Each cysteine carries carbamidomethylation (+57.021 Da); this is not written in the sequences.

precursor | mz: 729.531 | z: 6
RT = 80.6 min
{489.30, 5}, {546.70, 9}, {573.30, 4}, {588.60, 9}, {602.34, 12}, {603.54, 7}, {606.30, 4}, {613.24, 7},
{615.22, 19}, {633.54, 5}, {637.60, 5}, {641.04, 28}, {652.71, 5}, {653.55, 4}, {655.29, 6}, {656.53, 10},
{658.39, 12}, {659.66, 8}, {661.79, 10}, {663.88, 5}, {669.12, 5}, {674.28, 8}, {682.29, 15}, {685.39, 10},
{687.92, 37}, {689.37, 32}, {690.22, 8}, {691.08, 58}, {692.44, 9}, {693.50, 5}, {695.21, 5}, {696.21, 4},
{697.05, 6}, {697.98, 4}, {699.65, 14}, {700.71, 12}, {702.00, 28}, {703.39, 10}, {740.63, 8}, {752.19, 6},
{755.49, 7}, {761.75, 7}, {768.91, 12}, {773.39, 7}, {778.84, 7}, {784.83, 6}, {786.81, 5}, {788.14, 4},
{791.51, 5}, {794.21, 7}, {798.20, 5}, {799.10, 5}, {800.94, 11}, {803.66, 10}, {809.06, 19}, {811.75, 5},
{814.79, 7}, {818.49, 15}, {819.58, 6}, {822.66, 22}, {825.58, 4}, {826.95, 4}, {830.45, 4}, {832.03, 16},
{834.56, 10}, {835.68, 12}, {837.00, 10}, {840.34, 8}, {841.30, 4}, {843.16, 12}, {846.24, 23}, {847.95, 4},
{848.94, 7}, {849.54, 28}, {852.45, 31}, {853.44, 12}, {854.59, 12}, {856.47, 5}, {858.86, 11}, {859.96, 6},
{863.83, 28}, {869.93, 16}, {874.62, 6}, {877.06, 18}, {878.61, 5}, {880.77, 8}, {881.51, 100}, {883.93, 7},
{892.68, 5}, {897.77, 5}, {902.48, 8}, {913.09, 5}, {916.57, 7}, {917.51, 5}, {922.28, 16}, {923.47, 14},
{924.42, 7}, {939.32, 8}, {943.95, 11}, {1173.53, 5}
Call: DRMVAEAEKYKAEDEAESGRIQAKNHLESYAYSLRNSL
Probability correct: 90%
PTMs: none | Calculated monoisotopic mass: 4371.1190 Da | Share of listed intensity explained: 13% | Bond coverage: 9 of 37 | From protein: Probable heat shock protein ssa2 (ssa2, O59855) | Position in protein: 514-551 | Organism: Schizosaccharomyces pombe | Observed mass: 4371.142 Da
Peak labels: y6 = 689.37 | y7 = 852.45 | y8 = 923.47 | y5 = 602.34 | y7 iso1 = 853.44 | y6 iso1 = 690.22 | b8 = 902.48 | y8 iso1 = 924.42 | b7 = 773.39 | y5 iso1 = 603.54 | y4 = 489.30 | y10 = 1173.53 | b5 = 573.30

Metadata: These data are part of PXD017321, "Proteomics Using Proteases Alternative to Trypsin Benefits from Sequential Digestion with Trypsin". The material is from Schizosaccharomyces pombe OY26. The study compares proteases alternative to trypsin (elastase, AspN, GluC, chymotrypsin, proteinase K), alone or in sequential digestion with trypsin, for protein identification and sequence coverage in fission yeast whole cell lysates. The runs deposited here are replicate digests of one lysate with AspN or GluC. Conditions of this sample: strain: oy26; material: whole cell lysate; extract: in-gel digest with AspN. Peptides were generated by digestion with Asp-N. Which instrument and fragmentation? LTQ Orbitrap Elite and CID. Fragment m/z values are accurate only to about 0.5.